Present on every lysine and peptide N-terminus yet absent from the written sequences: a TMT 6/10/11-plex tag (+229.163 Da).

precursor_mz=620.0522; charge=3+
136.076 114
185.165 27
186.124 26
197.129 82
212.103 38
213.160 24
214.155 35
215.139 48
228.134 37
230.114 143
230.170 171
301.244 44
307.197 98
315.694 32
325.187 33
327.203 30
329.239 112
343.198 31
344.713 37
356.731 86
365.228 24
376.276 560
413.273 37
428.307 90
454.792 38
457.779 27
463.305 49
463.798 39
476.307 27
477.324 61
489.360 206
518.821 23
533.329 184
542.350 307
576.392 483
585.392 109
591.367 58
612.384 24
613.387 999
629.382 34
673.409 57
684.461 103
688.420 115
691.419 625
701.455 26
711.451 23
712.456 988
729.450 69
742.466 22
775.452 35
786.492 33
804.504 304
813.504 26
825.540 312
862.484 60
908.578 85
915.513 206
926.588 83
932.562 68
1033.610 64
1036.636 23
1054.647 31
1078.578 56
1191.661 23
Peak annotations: 376.276 = y1 +K | 489.360 = y2 +L | 576.392 = y3 +S | 691.419 = y4 +D | 804.504 = y5 +L | 932.562 = y6 +Q | 1033.610 = y7 +T | 329.239 = b1 +V | 428.307 = b2 +V | 542.350 = b3 +N | 613.387 = b4 +A | 712.456 = b5 +V | 825.540 = b6 +L | 926.588 = b7 +T | 1054.647 = b8 +Q | 673.409 = y4-18 | 786.492 = y5-18 | 457.779 = y6-18^2+ | 908.578 = b7-18 | 1036.636 = b8-18 | 301.244 = a1 | 585.392 = a4 | 684.461 = a5 | 185.165 = VL-28 internal | 197.129 = LT-18 internal | 212.103 = TQ-18 internal | 213.160 = VL internal | 215.139 = LT internal | 230.114 = TQ internal | 325.187 = LTQ-18 internal | 343.198 = LTQ internal | 230.170 = whole tag
Top candidate: VVNAVLTQLDSLK, 99%
Theoretical neutral mass: 1857.1341 Da
Precursor error: +0.4 ppm
Explained intensity: 78%
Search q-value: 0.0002
Taxon: Drosophila melanogaster
Measured neutral mass: 1857.135 Da
Residues the ladder does not order: none

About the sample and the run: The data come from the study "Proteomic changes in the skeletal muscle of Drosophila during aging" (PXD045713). Sample species: Drosophila melanogaster. Experimental condition: run type: fraction series; strain: w1118; material: thorax (skeletal muscle), male; mixed conditions: age 1 week and 8 weeks; fraction: 15. The protease here was trypsin. The mass spectrometer used was Orbitrap Fusion, with HCD as the fragmentation method.